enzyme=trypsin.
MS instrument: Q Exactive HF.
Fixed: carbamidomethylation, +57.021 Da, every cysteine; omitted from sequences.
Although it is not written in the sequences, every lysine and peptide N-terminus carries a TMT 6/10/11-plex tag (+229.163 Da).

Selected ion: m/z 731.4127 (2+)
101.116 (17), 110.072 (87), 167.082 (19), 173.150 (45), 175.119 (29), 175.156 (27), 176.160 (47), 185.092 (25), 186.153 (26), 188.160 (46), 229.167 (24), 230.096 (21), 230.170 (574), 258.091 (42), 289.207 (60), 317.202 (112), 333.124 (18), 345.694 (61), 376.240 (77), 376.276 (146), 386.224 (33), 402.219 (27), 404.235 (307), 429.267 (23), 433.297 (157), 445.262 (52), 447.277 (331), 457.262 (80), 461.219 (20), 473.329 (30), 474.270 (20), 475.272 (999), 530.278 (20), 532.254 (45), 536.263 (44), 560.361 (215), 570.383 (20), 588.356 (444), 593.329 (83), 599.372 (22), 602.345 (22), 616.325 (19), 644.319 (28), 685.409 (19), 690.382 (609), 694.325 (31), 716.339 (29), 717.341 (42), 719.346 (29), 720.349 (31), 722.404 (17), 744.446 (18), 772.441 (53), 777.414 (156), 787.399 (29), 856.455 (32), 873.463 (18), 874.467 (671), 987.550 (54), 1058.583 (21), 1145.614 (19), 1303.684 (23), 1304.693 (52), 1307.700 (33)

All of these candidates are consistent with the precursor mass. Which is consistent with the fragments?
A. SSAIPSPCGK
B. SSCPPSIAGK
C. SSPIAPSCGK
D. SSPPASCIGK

A fits best. Matching b and y ions: 15 for A, 6 for B, 9 for C and 6 for D.

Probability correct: 99%
Explained peaks:
| m/z | ion |
|---|---|
| 167.08 | PS-H2O internal |
| 185.09 | PS internal |
| 230.10 | PC-CO internal |
| 230.17 | intact tag |
| 258.09 | PC internal |
| 289.21 | a1+ |
| 317.20 | b1+ |
| 376.24 | a2+ |
| 376.28 | y1+ |
| 386.22 | b2-H2O+ |
| 404.24 | b2+ |
| 433.30 | y2+ |
| 447.28 | a3+ |
| 457.26 | b3-H2O+ |
| 475.27 | b3+ |
| 560.36 | a4+ |
| 588.36 | b4+ |
| 593.33 | y3+ |
| 685.41 | b5+ |
| 690.38 | y4+ |
| 722.40 | precursor-H2O++ |
| 744.45 | a6+ |
| 772.44 | b6+ |
| 777.41 | y5+ |
| 856.46 | y6-H2O+ |
| 874.47 | y6+ |
| 987.55 | y7+ |
| 1058.58 | y8+ |
| 1145.61 | y9+ |